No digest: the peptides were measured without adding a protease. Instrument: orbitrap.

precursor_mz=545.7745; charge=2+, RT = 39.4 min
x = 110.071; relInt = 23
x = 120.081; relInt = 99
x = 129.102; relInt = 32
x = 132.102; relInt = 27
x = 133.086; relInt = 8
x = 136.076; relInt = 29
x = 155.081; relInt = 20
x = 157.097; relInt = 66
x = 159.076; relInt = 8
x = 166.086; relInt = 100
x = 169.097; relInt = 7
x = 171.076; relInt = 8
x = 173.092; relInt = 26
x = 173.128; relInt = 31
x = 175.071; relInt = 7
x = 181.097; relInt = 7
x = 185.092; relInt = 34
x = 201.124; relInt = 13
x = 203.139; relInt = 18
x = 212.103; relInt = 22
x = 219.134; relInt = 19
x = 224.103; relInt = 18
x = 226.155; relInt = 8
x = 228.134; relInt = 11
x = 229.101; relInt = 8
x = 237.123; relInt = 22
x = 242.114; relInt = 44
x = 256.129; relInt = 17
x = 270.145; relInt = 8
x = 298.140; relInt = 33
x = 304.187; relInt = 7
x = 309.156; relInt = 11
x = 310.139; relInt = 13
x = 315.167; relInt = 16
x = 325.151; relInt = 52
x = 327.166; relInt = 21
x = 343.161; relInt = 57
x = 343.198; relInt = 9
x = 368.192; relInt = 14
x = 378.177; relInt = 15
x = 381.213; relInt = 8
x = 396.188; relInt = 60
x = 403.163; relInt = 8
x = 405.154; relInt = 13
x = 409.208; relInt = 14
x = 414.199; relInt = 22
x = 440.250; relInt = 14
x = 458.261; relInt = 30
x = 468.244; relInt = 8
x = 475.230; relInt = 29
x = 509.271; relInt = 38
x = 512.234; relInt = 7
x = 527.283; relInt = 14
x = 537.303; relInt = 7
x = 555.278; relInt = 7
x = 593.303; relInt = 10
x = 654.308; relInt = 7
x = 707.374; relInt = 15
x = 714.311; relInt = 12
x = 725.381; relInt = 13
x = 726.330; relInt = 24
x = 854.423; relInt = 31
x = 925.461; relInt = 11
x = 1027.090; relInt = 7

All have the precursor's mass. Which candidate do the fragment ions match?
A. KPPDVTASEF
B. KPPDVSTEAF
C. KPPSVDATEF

Candidate B: KPPDVSTEAF. Matched b and y ions by option: 4 for A, 7 for B and 3 for C.

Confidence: confident, 99%
Matched peaks:
120.08 → imm(F)
166.09 → y1
226.16 → b2
237.12 → y2
310.14 → PPD internal
409.21 → PPDV internal
537.30 → b5
707.37 → b7-H2O
725.38 → b7
854.42 → b8
925.46 → b9